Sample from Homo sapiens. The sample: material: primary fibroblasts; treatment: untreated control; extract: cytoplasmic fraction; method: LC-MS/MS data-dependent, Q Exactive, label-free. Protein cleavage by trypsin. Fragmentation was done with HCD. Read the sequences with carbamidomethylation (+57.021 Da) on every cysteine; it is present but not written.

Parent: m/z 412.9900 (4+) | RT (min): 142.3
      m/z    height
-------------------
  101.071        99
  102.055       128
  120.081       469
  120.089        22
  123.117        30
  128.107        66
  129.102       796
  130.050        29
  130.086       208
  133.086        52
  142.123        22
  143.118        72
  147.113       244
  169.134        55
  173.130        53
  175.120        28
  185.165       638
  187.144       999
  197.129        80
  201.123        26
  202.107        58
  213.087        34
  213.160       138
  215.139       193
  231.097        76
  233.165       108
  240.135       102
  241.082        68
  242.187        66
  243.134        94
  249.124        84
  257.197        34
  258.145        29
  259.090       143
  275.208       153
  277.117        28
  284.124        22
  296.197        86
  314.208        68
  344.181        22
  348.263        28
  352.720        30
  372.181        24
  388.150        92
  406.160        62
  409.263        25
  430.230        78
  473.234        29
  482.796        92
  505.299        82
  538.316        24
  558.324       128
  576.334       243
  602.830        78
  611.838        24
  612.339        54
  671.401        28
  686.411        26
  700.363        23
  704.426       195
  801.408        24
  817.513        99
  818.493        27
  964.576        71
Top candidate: LVTLEEFLKATEKK
Conf.: 0.90
Chemical formula: C76H129N17O23 | Mass error: -8.4 ppm | Protein: Nucleobindin-2 (NUCB2, P80303) | Protein positions: 312-325 | Neutral mass: 1647.931 Da
Fragment matches: {"102.055": "imm(E)", "120.081": "imm(F)", "129.102": "y1-18", "130.086": "y1-17", "147.113": "y1", "173.130": "int(VT-28)", "185.165": "a2", "187.144": "int(TL-28)", "197.129": "int(TL-18)", "201.123": "int(VT)", "213.087": "int(TE-18)", "213.160": "b2", "215.139": "int(TL)", "231.097": "int(TE)", "240.135": "int(EK-18)", "241.082": "int(EE-18)", "242.187": "int(LK)", "243.134": "int(LE)", "249.124": "int(EF-28)", "257.197": "y2-18", "258.145": "int(EK)", "259.090": "int(EE)", "275.208": "y2", "277.117": "int(EF)", "296.197": "b3-18", "314.208": "b3", "344.181": "int(TLE)", "352.720": "y6^2", "388.150": "int(EEF-18)", "406.160": "int(EEF)", "409.263": "y7^2", "430.230": "int(KATE)", "482.796": "y8^2", "505.299": "y4", "558.324": "y5-18", "576.334": "y5", "602.830": "y10-18^2", "611.838": "y10^2", "704.426": "y6", "817.513": "y7", "964.576": "y8"}